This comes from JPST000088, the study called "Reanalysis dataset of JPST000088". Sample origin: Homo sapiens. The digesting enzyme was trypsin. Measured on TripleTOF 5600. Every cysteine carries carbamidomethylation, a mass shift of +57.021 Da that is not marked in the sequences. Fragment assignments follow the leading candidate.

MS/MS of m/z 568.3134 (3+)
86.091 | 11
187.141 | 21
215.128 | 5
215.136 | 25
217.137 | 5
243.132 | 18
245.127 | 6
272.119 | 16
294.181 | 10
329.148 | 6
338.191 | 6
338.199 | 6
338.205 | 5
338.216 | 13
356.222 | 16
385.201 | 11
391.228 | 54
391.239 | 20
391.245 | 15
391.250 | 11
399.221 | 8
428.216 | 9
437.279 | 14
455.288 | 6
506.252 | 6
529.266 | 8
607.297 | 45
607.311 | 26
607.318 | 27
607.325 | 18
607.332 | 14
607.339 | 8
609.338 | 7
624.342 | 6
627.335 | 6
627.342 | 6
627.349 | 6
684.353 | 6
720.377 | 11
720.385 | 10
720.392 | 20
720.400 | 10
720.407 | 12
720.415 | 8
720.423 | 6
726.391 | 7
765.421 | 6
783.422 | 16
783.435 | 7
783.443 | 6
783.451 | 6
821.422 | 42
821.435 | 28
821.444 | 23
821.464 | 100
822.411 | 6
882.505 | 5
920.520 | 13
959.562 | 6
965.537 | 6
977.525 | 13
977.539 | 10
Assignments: y5 (607.311); a2 (215.136); y7 (821.444); y3 (391.239); y6 (720.392); b2 (243.132); b3 (356.222); b8 (783.422); b4-H2O (437.279); y9 (977.525); y8 (920.520); y2 (294.181); b7 (726.391); b6 (627.335); y4 (506.252); b8-H2O (765.421); b10-H2O (965.537); internal GDVG (329.148); b4 (455.288); b3-H2O (338.205); b9 (882.505)
Call: EILVGDVGVTITDPFK
Chance of being right: 99%
Precursor mass error: -0.3 ppm; Explained intensity: 30%; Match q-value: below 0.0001; Protein match: Destrin (DSTN, P60981); Position in protein: 54-69; Residues the ladder does not order: E1-I2, G5-D6, F15-K16